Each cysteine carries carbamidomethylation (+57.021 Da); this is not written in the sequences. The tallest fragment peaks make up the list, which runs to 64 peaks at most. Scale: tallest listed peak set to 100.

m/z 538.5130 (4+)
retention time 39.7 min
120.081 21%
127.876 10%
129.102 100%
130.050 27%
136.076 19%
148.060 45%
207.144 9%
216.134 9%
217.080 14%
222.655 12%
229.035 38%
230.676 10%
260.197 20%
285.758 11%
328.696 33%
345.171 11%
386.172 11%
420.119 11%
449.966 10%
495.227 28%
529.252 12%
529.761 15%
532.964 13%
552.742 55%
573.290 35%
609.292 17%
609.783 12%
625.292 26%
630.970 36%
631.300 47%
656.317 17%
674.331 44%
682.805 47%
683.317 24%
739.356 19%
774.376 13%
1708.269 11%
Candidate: KSELDTIDSQHRVHEDIE
Conf.: 0.90
Mods: none; Formula: C89H143N27O35; Share of listed intensity explained: 41%; Precursor neutral mass: 2150.023 Da; Peptide ends: one end was not made by the enzyme
Annotation: y11++ = 682.805, b16+++ iso1 = 631.300, y1+ = 148.060, b6+ = 674.331, b16+++ = 630.970, b5+ = 573.290, y1-H2O+ = 130.050, y10++ = 625.292, y12++ = 739.356, b6-H2O+ = 656.317, b3+ = 345.171, b2+ = 216.134

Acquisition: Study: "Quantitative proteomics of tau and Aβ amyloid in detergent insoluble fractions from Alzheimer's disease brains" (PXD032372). The sample is from Homo sapiens. Experimental condition: material: frontal cortex; clinical group: Alzheimer's disease. Digestion was done with Lys-N. The fragmentation method was HCD, and the measurements were made on Orbitrap Eclipse.